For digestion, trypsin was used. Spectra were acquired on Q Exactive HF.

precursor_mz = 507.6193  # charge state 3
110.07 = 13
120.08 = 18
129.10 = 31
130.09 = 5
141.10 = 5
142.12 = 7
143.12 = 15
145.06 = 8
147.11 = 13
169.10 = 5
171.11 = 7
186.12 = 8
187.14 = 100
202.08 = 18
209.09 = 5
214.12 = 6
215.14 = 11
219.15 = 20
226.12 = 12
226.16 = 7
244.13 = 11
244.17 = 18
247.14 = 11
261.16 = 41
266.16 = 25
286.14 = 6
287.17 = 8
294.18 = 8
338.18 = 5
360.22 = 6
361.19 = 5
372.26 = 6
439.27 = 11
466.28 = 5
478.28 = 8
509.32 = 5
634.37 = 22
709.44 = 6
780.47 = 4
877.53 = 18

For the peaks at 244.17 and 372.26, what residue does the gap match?
The match is lysine (K): gap 128.09, residue mass 128.09.

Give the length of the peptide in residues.
It has 15 residues.

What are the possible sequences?
TLSGGLDPASLHKPK
Confidence: 99%

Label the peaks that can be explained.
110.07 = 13 imm(H)
120.08 = 18 ?
129.10 = 31 y1-H2O
130.09 = 5 y1-NH3
141.10 = 5 ?
142.12 = 7 ?
143.12 = 15 ?
145.06 = 8 ?
147.11 = 13 y1
169.10 = 5 ?
171.11 = 7 ?
186.12 = 8 ?
187.14 = 100 a2
202.08 = 18 int(SGG)
209.09 = 5 ?
214.12 = 6 ?
215.14 = 11 b2
219.15 = 20 ?
226.12 = 12 ?
226.16 = 7 y2-H2O
244.13 = 11 ?
244.17 = 18 y2
247.14 = 11 ?
261.16 = 41 ?
266.16 = 25 ?
286.14 = 6 int(GLD)
287.17 = 8 ?
294.18 = 8 ?
338.18 = 5 int(SLH)
360.22 = 6 ?
361.19 = 5 ?
372.26 = 6 y3
439.27 = 11 y8++
466.28 = 5 int(SLHK)
478.28 = 8 ?
509.32 = 5 y4
634.37 = 22 int(PASLHK)
709.44 = 6 y6
780.47 = 4 y7
877.53 = 18 y8

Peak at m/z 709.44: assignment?
For m/z 709.44, the assignment is y6: the last 6 residues (SLHKPK), charge 1+.